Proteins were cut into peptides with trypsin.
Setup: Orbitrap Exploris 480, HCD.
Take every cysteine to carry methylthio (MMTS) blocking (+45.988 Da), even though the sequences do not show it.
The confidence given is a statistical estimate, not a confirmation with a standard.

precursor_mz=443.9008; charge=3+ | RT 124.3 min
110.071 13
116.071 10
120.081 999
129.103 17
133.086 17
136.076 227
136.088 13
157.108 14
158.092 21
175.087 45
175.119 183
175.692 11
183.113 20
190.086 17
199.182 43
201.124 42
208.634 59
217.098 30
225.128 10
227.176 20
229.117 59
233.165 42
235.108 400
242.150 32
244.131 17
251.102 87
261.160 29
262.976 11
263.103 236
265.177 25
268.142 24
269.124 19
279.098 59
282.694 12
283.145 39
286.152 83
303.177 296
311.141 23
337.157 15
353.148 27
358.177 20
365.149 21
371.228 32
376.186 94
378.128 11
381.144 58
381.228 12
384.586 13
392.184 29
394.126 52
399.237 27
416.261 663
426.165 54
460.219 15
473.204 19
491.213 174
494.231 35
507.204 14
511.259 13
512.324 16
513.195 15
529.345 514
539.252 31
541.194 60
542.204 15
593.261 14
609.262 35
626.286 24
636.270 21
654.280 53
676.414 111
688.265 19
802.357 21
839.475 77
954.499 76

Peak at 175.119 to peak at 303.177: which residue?
The spacing comes out at 128.058. That corresponds to glutamine (Q), residue mass 128.059.

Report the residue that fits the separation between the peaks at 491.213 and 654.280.
That is a gap of 163.067, so it matches tyrosine (Y) (residue mass 163.063).

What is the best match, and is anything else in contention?
DFIDYFLIQR
Estimated confidence: high, 99%

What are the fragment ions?
y1 = 175.119; y2 = 303.177; y3 = 416.261; y3++ = 208.634; y4 = 529.345; y4++ = 265.177; y5 = 676.414; y6 = 839.475; y7 = 954.499; b2 = 263.103; b3 = 376.186; b4 = 491.213; b5 = 654.280; y1-H2O = 157.108; y1-NH3 = 158.092; y2-NH3 = 286.152; y3-NH3 = 399.237; y4-NH3 = 512.324; b3-H2O = 358.177; b4-H2O = 473.204; b5-H2O = 636.270; a2 = 235.108; a5 = 626.286; int LI-CO = 199.182; int ID-CO = 201.124; int LI = 227.176; int ID = 229.117; int FI-CO = 233.165; int IQ = 242.150; int DY-CO = 251.102; int FI = 261.160; int DY = 279.098; int YF-CO = 283.145; int YF = 311.141; int IDY = 392.184; int DYF = 426.165; int FIDY = 539.252; F immonium = 120.081; Y immonium = 136.076

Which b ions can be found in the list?
b2, b3, b4 and b5.

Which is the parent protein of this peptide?
Cytochrome P450 2C12, female-specific (Cyp2c12, P11510), residues 262 to 271.

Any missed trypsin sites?
No missed sites.

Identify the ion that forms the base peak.
The ion F immonium gives the peak at m/z 120.081; it corresponds to the immonium ion of phenylalanine.